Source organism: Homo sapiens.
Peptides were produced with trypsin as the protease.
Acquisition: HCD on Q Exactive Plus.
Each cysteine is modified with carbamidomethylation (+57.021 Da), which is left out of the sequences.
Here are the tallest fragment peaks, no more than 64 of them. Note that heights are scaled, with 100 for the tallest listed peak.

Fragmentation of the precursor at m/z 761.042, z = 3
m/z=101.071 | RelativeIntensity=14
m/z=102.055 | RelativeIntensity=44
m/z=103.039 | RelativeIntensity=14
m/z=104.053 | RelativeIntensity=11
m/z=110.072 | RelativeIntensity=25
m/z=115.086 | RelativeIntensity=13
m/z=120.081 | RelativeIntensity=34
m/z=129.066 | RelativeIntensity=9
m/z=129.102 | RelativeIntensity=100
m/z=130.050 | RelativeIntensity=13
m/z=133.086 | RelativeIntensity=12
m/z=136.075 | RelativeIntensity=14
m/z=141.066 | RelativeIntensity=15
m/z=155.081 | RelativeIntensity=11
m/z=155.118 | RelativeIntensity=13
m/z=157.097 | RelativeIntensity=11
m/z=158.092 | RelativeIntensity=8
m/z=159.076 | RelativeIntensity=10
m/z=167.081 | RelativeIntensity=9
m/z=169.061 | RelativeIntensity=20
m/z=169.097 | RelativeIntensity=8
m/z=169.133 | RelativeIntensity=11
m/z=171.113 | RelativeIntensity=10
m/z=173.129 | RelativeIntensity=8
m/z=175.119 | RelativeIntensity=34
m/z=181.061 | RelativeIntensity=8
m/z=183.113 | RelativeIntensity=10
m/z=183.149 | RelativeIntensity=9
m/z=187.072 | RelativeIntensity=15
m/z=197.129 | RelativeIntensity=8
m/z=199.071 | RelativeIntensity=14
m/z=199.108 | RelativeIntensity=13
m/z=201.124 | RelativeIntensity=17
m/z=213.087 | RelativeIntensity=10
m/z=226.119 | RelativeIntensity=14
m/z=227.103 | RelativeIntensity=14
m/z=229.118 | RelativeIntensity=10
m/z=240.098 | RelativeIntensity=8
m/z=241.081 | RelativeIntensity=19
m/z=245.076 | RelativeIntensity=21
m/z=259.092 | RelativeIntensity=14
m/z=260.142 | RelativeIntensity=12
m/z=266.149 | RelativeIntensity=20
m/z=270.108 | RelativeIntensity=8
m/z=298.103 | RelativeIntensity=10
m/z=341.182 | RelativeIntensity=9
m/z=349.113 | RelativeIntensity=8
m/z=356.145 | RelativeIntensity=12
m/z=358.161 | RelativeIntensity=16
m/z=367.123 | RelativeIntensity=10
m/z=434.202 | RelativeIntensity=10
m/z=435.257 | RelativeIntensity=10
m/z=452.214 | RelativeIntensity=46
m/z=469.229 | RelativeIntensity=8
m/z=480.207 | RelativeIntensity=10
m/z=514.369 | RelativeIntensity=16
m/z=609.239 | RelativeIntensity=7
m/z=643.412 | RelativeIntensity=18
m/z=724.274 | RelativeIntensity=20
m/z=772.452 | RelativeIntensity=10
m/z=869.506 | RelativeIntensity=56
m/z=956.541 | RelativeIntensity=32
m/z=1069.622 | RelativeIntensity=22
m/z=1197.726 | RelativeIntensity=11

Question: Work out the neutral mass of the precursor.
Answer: The value is 2280.104 Da, the product of (m/z − 1.00728) and 3.

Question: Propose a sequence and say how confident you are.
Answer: {"EGES(ph)LEDLMKLSPEELLLR": "confident, 99%"}

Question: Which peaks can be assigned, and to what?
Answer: 102.055 a1; 104.053 Imm-M; 158.092 y1-NH3; 159.076 a2; 169.061 b2-H2O; 175.119 y1; 187.072 b2; 298.103 b3-H2O; 356.145 int. PEE; 358.161 int. LED; 435.257 y7^2; 469.229 int. PEEL; 514.369 y4; 643.412 y5; 772.452 y6; 869.506 y7; 956.541 y8; 1069.622 y9; 1197.726 y10

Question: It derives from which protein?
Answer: Plastin-2 (LCP1, P13796), residues 254 to 272.

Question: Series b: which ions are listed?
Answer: b2.

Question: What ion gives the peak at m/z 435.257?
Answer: m/z 435.257 corresponds to y7^2, i.e. the last 7 residues (PEELLLR), charge 2+.

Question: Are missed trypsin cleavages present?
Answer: 1, on the C-terminal side of K10.